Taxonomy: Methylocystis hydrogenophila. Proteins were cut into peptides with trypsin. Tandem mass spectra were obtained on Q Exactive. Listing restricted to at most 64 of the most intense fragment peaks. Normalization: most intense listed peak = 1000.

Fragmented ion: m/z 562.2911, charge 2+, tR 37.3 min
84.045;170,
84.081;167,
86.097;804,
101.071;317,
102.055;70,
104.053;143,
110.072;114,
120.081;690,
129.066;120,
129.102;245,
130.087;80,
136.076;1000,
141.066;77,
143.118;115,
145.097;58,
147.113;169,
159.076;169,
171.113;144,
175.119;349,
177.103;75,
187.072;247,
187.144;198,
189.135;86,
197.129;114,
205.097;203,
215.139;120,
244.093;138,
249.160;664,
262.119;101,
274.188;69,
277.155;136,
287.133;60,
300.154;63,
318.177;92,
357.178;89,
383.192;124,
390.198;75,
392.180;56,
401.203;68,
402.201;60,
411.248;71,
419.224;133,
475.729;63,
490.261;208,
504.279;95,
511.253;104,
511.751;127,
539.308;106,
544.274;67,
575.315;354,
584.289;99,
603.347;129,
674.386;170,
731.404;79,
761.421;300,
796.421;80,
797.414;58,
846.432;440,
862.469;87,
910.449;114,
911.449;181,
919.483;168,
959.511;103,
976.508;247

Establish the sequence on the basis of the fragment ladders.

The precursor m/z of 562.2911 at charge 2+ translates to a neutral mass of 1122.568 Da.

For the y series, read from the C-terminus and start from water plus a proton (19.018):
y1 175.119: +156.101 = R
y ion 504.279: +329.160 = an unassigned stretch
y ion 575.315: +71.036 = A
y ion 674.386: +99.071 = V
y ion 761.421: +87.035 = S
y ion 862.469: +101.048 = T
y ion 919.483: +57.014 = G
y ion 976.508: +57.025 = G
Spacing between the final y ion and MH+: 147.07 = F

b-ion series, N-terminus onward, starting at 1.007 (a proton):
b2 205.097: +204.090 = a gap that fits F + G (order open)
b3 262.119: +57.022 = G

These steps get as far as FGGTSVA(329.160 Da)R, leaving the gaps open.

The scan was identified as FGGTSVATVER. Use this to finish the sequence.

Gap 329.160 -> TVE (329.159)
Its calculated mass is 1122.567 Da, and the precursor gives 1122.568.

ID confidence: 99%
Assigned peaks: y1 = 175.119; y4 = 504.279; y5 = 575.315; y6 = 674.386; y7 = 761.421; y8 = 862.469; y9 = 919.483; y10 = 976.508; b2 = 205.097; b3 = 262.119; y2-NH3 = 287.133; a2 = 177.103; int. ATVE = 401.203; immonium E-H2O = 84.045; immonium E = 102.055; immonium F = 120.081